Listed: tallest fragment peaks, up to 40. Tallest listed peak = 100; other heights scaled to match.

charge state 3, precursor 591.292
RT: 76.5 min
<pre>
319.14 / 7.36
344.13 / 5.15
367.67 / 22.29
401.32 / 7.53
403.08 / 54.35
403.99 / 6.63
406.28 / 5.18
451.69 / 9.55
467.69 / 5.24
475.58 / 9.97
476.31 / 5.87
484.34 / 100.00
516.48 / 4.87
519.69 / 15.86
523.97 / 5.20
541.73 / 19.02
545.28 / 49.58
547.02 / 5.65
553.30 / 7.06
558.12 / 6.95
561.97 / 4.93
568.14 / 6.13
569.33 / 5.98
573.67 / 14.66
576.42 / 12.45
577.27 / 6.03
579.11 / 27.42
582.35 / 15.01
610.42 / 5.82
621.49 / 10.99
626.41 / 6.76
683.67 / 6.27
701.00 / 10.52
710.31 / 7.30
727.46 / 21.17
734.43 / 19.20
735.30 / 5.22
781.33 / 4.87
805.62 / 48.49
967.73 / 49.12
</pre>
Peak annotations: 319.14 -> y3, 406.28 -> y4, 553.30 -> y5, 967.73 -> y9, 484.34 -> y9++, 519.69 -> y10++, 576.42 -> y11++, 621.49 -> b4, 734.43 -> b5, 805.62 -> b6, 451.69 -> b7++, 610.42 -> b10++, 727.46 -> b12++, 475.58 -> y9-H2O++, 735.30 -> b5 13C
Candidate sequences:
* [+304.2071]-SDGGLAPMDAFSGSR (strong, 90%)
PTMs: a TMTpro tag on the N-terminus; Formula: C68[13C]7H119N19[15N]2O26S; Calculated mass: 1770.8531 Da; Explained intensity: 51%; Backbone bonds with an ion: 7 of 14; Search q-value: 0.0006; From protein: 5-oxoprolinase (Oplah, Q8K010); Protein's organism: Mus musculus; Precursor neutral mass: 1770.854 Da; Order not shown by the fragments: S1-G4, M8-A10, G13-R15

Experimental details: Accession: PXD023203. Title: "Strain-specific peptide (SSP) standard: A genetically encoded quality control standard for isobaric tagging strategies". The specimen is from Mus musculus. Peptides were generated by digestion with trypsin. Acquisition details: instrument Orbitrap Eclipse, fragmentation CID. Fragment tolerance: 0.5 m/z.